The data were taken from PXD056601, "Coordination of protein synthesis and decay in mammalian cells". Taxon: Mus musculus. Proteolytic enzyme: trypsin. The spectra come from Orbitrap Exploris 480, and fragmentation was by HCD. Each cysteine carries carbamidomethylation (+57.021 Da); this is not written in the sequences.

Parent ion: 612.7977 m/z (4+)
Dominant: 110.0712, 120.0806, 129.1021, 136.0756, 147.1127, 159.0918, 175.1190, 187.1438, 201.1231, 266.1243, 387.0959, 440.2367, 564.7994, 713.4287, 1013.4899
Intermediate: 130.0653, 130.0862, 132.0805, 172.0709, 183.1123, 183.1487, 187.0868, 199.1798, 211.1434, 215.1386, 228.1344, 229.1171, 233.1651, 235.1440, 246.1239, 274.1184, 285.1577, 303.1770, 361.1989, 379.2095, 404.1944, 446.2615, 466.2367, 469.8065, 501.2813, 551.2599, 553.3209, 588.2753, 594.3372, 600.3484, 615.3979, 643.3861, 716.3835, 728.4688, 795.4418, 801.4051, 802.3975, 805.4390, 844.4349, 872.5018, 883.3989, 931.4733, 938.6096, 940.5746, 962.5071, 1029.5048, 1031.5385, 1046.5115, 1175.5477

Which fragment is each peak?
- y1, 175.1190
- y2, 303.1770
- y3, 440.2367
- y4, 553.3209
- y5, 716.3835
- y6, 844.4349
- y7, 931.4733
- y7^2+, 466.2367
- y8, 1046.5115
- y9, 1175.5477
- y9^2+, 588.2753
- b2, 229.1171
- b7, 801.4051
- b9, 1029.5048
- a2, 201.1231
- IHQ internal, 379.2095
- immonium H, 110.0712
- immonium Y, 136.0756

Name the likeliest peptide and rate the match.
DLSVKEELDMLEDSQYIHQR (0.99)

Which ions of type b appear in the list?
b2, b7 and b9.

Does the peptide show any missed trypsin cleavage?
The count is 1, after K5.

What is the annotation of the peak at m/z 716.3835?
What appears at m/z 716.3835 is y5, namely the last 5 residues (YIHQR), charge 1+.

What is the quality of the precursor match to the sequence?
Against the calculated m/z of 612.7982, the error is -0.9 ppm.